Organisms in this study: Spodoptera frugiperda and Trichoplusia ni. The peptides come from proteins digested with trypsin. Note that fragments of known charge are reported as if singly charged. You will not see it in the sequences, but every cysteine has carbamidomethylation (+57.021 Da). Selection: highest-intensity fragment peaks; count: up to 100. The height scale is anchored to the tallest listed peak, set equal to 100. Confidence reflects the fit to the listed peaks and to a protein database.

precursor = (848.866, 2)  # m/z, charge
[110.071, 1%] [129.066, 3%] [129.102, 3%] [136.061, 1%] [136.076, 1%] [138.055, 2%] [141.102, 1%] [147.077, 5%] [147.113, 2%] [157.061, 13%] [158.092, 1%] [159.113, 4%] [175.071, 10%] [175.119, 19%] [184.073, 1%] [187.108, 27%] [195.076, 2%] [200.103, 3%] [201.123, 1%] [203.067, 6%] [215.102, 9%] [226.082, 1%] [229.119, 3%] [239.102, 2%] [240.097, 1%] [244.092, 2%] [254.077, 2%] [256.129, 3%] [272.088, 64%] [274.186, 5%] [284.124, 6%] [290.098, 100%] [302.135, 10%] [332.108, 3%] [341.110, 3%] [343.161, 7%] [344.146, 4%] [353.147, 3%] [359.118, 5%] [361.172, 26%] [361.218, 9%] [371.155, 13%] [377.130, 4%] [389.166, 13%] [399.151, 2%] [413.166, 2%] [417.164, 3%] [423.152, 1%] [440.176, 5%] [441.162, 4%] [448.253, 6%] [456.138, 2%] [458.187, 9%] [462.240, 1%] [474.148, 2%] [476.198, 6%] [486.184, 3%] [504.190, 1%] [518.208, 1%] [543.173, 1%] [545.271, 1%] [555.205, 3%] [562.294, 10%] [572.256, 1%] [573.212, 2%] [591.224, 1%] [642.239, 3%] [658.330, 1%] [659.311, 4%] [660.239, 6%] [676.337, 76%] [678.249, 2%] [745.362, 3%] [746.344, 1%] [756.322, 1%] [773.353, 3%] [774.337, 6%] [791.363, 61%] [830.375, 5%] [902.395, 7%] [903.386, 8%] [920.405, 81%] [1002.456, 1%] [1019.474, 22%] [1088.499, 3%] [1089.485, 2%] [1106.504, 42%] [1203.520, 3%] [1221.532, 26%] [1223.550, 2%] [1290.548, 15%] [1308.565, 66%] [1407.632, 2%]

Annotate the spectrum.
147.077 (a2); 157.061 (b2-H2O); 158.092 (y1-NH3); 159.113 (internal VS-CO); 175.071 (b2); 175.119 (y1); 187.108 (internal VS); 201.123 (internal VE-CO); 203.067 (internal SD); 215.102 (internal DV); 229.119 (internal VE); 272.088 (b3-H2O); 274.186 (y2); 284.124 (internal SDV-H2O); 290.098 (b3); 302.135 (internal SDV); 341.110 (internal EN(+0.98)N-H2O); 344.146 (internal VEN(+0.98)); 359.118 (internal EN(+0.98)N); 361.172 (a4); 361.218 (y3); 371.155 (b4-H2O); 389.166 (b4); 417.164 (internal DVSD); 448.253 (y4); 458.187 (b5-H2O); 476.198 (b5); 545.271 (y5-NH3); 562.294 (y5); 573.212 (b6-H2O); 591.224 (b6); 658.330 (y6-H2O); 659.311 (y6-NH3); 676.337 (y6); 773.353 (y7-H2O); 774.337 (y7-NH3); 791.363 (y7); 902.395 (y8-H2O); 903.386 (y8-NH3); 920.405 (y8); 1002.456 (y9-NH3); 1019.474 (y9); 1088.499 (y10-H2O); 1089.485 (y10-NH3); 1106.504 (y10); 1203.520 (y11-H2O); 1221.532 (y11); 1290.548 (y12-H2O); 1308.565 (y12); 1407.632 (y13)

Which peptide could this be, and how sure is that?
SSDVSDSVEN(+0.98)NNSSVR (high)

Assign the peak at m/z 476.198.
m/z 476.198 is identified as b5, representing the first 5 residues (SSDVS), charge 1+.

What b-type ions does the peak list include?
b2, b3, b4, b5 and b6.

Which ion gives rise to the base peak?
m/z 290.098 is due to b3, that is, the first 3 residues (SSD), charge 1+.